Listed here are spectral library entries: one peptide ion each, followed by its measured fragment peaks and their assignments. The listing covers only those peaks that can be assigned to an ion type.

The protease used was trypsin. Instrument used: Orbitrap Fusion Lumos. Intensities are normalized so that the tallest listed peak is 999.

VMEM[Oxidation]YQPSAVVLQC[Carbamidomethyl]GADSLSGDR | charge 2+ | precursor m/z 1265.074
1) mass_to_charge=136.076, i=77, assignment=immonium Y
2) mass_to_charge=175.119, i=215, assignment=y1
3) mass_to_charge=203.121, i=166, assignment=a2
4) mass_to_charge=231.116, i=132, assignment=b2
5) mass_to_charge=256.128, i=56, assignment=int PSA
6) mass_to_charge=259.074, i=188, assignment=int EM[Oxidation]-H2O
7) mass_to_charge=261.091, i=50, assignment=int ME
8) mass_to_charge=277.085, i=272, assignment=int EM[Oxidation]
9) mass_to_charge=283.111, i=88, assignment=int M[Oxidation]Y-CO
10) mass_to_charge=292.129, i=170, assignment=int YQ
11) mass_to_charge=311.105, i=87, assignment=int M[Oxidation]Y
12) mass_to_charge=347.167, i=83, assignment=y3
13) mass_to_charge=355.197, i=133, assignment=int PSAV
14) mass_to_charge=360.157, i=235, assignment=b3
15) mass_to_charge=408.125, i=268, assignment=int MEM[Oxidation]
16) mass_to_charge=434.198, i=176, assignment=y4
17) mass_to_charge=439.164, i=192, assignment=int M[Oxidation]YQ
18) mass_to_charge=454.266, i=98, assignment=int PSAVV
19) mass_to_charge=507.194, i=245, assignment=b4
20) mass_to_charge=547.285, i=56, assignment=y5
21) mass_to_charge=567.349, i=43, assignment=int PSAVVL
22) mass_to_charge=568.203, i=57, assignment=int EM[Oxidation]YQ
23) mass_to_charge=571.186, i=90, assignment=int MEM[Oxidation]Y
24) mass_to_charge=606.257, i=77, assignment=b5-CH4SO
25) mass_to_charge=634.314, i=599, assignment=y6
26) mass_to_charge=642.260, i=140, assignment=a5
27) mass_to_charge=670.256, i=108, assignment=b5
28) mass_to_charge=734.318, i=172, assignment=b6-CH4SO
29) mass_to_charge=749.343, i=101, assignment=y7
30) mass_to_charge=798.316, i=120, assignment=b6
31) mass_to_charge=877.396, i=222, assignment=y9
32) mass_to_charge=1037.430, i=370, assignment=y10
33) mass_to_charge=1165.484, i=256, assignment=y11
34) mass_to_charge=1278.572, i=572, assignment=y12
35) mass_to_charge=1377.639, i=446, assignment=y13
36) mass_to_charge=1476.709, i=257, assignment=y14
37) mass_to_charge=1547.734, i=53, assignment=y15
38) mass_to_charge=1713.816, i=89, assignment=y17-H2O
39) mass_to_charge=1731.828, i=999, assignment=y17
40) mass_to_charge=1841.868, i=85, assignment=y18-H2O
Confidence: 99%

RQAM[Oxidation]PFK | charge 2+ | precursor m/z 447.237
1) mass_to_charge=120.080, i=21, assignment=immonium F
2) mass_to_charge=129.102, i=271, assignment=y1-H2O
3) mass_to_charge=130.086, i=207, assignment=y1-NH3
4) mass_to_charge=147.113, i=273, assignment=y1
5) mass_to_charge=243.609, i=19, assignment=b4-NH3^2+
6) mass_to_charge=257.171, i=14, assignment=a2
7) mass_to_charge=276.170, i=17, assignment=y2-H2O
8) mass_to_charge=285.165, i=25, assignment=b2
9) mass_to_charge=294.182, i=65, assignment=y2
10) mass_to_charge=339.175, i=15, assignment=b3-NH3
11) mass_to_charge=356.203, i=281, assignment=b3
12) mass_to_charge=373.224, i=19, assignment=y3-H2O
13) mass_to_charge=391.234, i=112, assignment=y3
14) mass_to_charge=438.724, i=22, assignment=precursor-NH3^2+
15) mass_to_charge=439.240, i=392, assignment=b4-CH4SO
16) mass_to_charge=486.215, i=16, assignment=b4-NH3
17) mass_to_charge=503.238, i=999, assignment=b4
18) mass_to_charge=609.309, i=14, assignment=y5
19) mass_to_charge=673.361, i=19, assignment=y6-CH4SO
20) mass_to_charge=683.359, i=273, assignment=b6-CH4SO
21) mass_to_charge=719.362, i=107, assignment=a6
22) mass_to_charge=737.359, i=14, assignment=y6
23) mass_to_charge=747.358, i=69, assignment=b6
24) mass_to_charge=893.462, i=452, assignment=precursor
Confidence: 99%

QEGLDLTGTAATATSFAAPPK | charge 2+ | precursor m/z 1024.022
1) mass_to_charge=143.118, i=32, assignment=int GL-CO
2) mass_to_charge=147.113, i=42, assignment=y1
3) mass_to_charge=171.113, i=23, assignment=int GL
4) mass_to_charge=201.123, i=23, assignment=int LD-CO
5) mass_to_charge=226.155, i=36, assignment=y2-H2O
6) mass_to_charge=229.118, i=30, assignment=int LD
7) mass_to_charge=230.113, i=47, assignment=a2
8) mass_to_charge=240.098, i=25, assignment=b2-H2O
9) mass_to_charge=241.081, i=52, assignment=b2-NH3
10) mass_to_charge=244.165, i=213, assignment=y2
11) mass_to_charge=258.109, i=78, assignment=b2
12) mass_to_charge=286.139, i=143, assignment=int GLD
13) mass_to_charge=297.120, i=36, assignment=b3-H2O
14) mass_to_charge=298.102, i=37, assignment=b3-NH3
15) mass_to_charge=315.129, i=93, assignment=b3
16) mass_to_charge=323.207, i=50, assignment=y3-H2O
17) mass_to_charge=330.165, i=38, assignment=int DLT
18) mass_to_charge=341.218, i=999, assignment=y3
19) mass_to_charge=410.206, i=40, assignment=b4-H2O
20) mass_to_charge=411.186, i=81, assignment=b4-NH3
21) mass_to_charge=412.254, i=118, assignment=y4
22) mass_to_charge=415.182, i=31, assignment=int EGLD
23) mass_to_charge=525.230, i=106, assignment=b5-H2O
24) mass_to_charge=526.214, i=192, assignment=b5-NH3
25) mass_to_charge=543.244, i=55, assignment=b5
26) mass_to_charge=639.305, i=56, assignment=b6-NH3
27) mass_to_charge=717.394, i=26, assignment=y7
28) mass_to_charge=740.349, i=66, assignment=b7-NH3
29) mass_to_charge=818.432, i=42, assignment=y8
30) mass_to_charge=889.476, i=23, assignment=y9
31) mass_to_charge=990.524, i=72, assignment=y10
32) mass_to_charge=1061.560, i=72, assignment=y11
33) mass_to_charge=1132.602, i=72, assignment=y12
34) mass_to_charge=1290.668, i=123, assignment=y14
35) mass_to_charge=1391.721, i=43, assignment=y15
Confidence: 99%

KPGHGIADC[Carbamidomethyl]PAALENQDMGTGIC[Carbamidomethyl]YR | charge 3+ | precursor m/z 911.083
1) mass_to_charge=133.043, i=78, assignment=immonium C(cam)
2) mass_to_charge=141.101, i=42, assignment=int PA-CO
3) mass_to_charge=169.097, i=102, assignment=int PA
4) mass_to_charge=175.119, i=141, assignment=y1
5) mass_to_charge=215.138, i=43, assignment=int LE-CO
6) mass_to_charge=226.081, i=98, assignment=int EN-H2O
7) mass_to_charge=226.154, i=55, assignment=b2
8) mass_to_charge=240.134, i=116, assignment=int PAA
9) mass_to_charge=243.107, i=57, assignment=int NQ
10) mass_to_charge=243.133, i=48, assignment=int LE
11) mass_to_charge=244.091, i=62, assignment=int EN
12) mass_to_charge=329.128, i=70, assignment=int C[Carbamidomethyl]PA
13) mass_to_charge=338.182, i=101, assignment=y2
14) mass_to_charge=358.138, i=59, assignment=int NQD
15) mass_to_charge=420.236, i=67, assignment=b4
16) mass_to_charge=462.242, i=81, assignment=int PGHGI
17) mass_to_charge=481.185, i=142, assignment=y3-NH3
18) mass_to_charge=498.211, i=347, assignment=y3
19) mass_to_charge=590.342, i=77, assignment=b6
20) mass_to_charge=611.295, i=84, assignment=y4
21) mass_to_charge=661.373, i=59, assignment=b7
22) mass_to_charge=668.319, i=369, assignment=y5
23) mass_to_charge=758.393, i=68, assignment=b8-H2O
24) mass_to_charge=769.366, i=184, assignment=y6
25) mass_to_charge=776.405, i=259, assignment=b8
26) mass_to_charge=826.387, i=781, assignment=y7
27) mass_to_charge=908.440, i=105, assignment=a9
28) mass_to_charge=936.434, i=809, assignment=b9
29) mass_to_charge=957.426, i=881, assignment=y8
30) mass_to_charge=1033.487, i=332, assignment=b10
31) mass_to_charge=1054.442, i=65, assignment=y9-H2O
32) mass_to_charge=1072.451, i=630, assignment=y9
33) mass_to_charge=1076.527, i=186, assignment=a11
34) mass_to_charge=1086.510, i=71, assignment=b11-H2O
35) mass_to_charge=1104.523, i=800, assignment=b11
36) mass_to_charge=1147.564, i=63, assignment=a12
37) mass_to_charge=1157.546, i=132, assignment=b12-H2O
38) mass_to_charge=1175.558, i=999, assignment=b12
39) mass_to_charge=1183.481, i=90, assignment=y10-NH3
40) mass_to_charge=1200.508, i=263, assignment=y10
41) mass_to_charge=1288.641, i=214, assignment=b13
42) mass_to_charge=1297.532, i=153, assignment=y11-NH3
43) mass_to_charge=1314.553, i=422, assignment=y11
44) mass_to_charge=1417.687, i=123, assignment=b14
45) mass_to_charge=1443.595, i=276, assignment=y12
Confidence: 99%